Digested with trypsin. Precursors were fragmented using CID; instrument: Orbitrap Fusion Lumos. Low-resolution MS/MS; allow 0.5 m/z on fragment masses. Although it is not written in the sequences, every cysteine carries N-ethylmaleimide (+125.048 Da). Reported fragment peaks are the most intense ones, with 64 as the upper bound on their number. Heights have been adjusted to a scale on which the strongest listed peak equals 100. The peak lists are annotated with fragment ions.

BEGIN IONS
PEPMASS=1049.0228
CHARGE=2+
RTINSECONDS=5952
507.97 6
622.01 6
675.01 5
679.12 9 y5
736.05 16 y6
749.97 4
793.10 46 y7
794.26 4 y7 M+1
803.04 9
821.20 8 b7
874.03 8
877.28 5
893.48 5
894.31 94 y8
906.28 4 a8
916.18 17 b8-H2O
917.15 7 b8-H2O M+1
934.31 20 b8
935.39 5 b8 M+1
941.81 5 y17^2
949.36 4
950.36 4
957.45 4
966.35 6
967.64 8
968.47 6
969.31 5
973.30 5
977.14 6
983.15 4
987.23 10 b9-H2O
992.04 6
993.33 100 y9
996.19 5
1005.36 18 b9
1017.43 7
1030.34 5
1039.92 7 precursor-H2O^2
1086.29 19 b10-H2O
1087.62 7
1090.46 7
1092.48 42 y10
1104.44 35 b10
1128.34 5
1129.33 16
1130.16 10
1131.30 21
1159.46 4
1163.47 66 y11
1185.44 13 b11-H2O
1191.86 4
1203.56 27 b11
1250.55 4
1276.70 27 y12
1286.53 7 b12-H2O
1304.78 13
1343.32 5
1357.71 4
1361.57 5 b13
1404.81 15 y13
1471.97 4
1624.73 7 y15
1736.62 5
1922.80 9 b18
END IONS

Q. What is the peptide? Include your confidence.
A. LTEEGYQIAVVTGGGNFWR (99%)

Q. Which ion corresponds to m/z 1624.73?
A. What appears at m/z 1624.73 is y15, namely the last 15 residues (GYQIAVVTGGGNFWR), charge 1+.